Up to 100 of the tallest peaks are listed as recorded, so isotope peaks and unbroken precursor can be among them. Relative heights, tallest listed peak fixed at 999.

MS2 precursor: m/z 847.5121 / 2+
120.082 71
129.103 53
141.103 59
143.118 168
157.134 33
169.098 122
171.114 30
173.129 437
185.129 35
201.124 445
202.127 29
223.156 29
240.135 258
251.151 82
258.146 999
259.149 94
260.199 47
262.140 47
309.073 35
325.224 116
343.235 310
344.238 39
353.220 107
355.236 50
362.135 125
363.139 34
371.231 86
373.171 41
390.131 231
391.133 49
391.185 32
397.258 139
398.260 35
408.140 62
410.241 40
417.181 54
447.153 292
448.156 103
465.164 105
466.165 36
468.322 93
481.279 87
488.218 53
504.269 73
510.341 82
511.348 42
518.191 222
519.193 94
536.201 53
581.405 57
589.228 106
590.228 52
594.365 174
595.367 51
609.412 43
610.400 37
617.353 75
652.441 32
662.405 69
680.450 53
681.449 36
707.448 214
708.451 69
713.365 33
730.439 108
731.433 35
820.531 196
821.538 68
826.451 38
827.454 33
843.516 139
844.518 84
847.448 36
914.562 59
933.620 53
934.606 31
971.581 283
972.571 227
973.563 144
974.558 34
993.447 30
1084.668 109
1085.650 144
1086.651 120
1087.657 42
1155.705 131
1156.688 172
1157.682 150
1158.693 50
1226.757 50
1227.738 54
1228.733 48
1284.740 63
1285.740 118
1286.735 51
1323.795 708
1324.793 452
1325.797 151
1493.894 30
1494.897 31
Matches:
1) TVGIPAAIGALLLIEDK, 0.99
PTMs: none | Molecular formula: C78H136N18O23 | Calculated mass: 1693.0026 Da | Mass error: +4.2 ppm | Intensity explained: 54% | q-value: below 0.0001 | Observed mass: 1693.010 Da | Order taken from the database: T1-V2, P5-A6, D16-K17
Fragment matches: 258.146 -> b3, 1323.795 -> y13, 1324.793 -> y13 iso1, 201.124 -> b2, 173.129 -> a2, 343.235 -> a4, 971.581 -> y9, 240.135 -> b3-H2O, 143.118 -> int(GI-CO), 1325.797 -> y13 iso2, 843.516 -> y7, 1155.705 -> y11, 169.098 -> int(PA), 1084.668 -> y10, 730.439 -> y6, 353.220 -> b4-H2O, 259.149 -> b3 iso1, 481.279 -> int(PAAIGA), 371.231 -> b4, 844.518 -> y7 iso1, 617.353 -> y5, 504.269 -> y4, 662.405 -> y13²⁺, 141.103 -> int(PA-CO), 914.562 -> y8, 129.103 -> y1-H2O, 355.236 -> int(IGAL), 262.140 -> y2, 373.171 -> y3-H2O, 410.241 -> int(PAAIG), 344.238 -> a4 iso1, 185.129 -> int(AI), 157.134 -> int(AI-CO), 391.185 -> y3, 1494.897 -> y15 iso1, 1493.894 -> y15, 171.114 -> int(GI), 202.127 -> b2 iso1

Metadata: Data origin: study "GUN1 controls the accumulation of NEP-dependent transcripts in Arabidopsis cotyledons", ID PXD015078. Source species: Arabidopsis thaliana. Conditions of this sample: strain: Col-0; genotype: wild type; material: seedlings (cotyledons); treatment: none (no lincomycin); time: 6 days after sowing; extract: soluble protein fraction. The digest was prepared with trypsin. MS used: Q Exactive.